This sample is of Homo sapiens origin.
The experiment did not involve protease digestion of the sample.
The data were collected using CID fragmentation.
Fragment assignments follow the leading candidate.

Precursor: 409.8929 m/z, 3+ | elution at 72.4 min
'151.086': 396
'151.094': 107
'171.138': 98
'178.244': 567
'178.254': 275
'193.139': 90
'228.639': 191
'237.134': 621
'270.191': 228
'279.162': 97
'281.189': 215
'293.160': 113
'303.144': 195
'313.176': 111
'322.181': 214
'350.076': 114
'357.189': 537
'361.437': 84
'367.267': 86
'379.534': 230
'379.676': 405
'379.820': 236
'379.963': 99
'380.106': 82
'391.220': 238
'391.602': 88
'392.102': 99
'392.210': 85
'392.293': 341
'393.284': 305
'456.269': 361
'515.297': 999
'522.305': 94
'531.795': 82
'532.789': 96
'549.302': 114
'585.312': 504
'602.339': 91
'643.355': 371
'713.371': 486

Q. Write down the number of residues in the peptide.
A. Length: 9 residues.

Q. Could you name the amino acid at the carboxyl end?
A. Phenylalanine, written F.

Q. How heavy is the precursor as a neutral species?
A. 1226.657 Da = 3 × (m/z − 1.00728).

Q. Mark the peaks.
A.
303.144: y(2) +HF
515.297: y(4) +LV
643.355: y(5) +Q
322.181: y(5)++
270.191: b(2) +RL
456.269: b(3) +W
228.639: b(3)++
585.312: b(4) +E
293.160: b(4)++
713.371: b(5) +Q
357.189: b(5)++
531.795: b(8)++ +LVH
237.134: internal VH

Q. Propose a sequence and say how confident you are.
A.
1. RLWEQLVHF: confident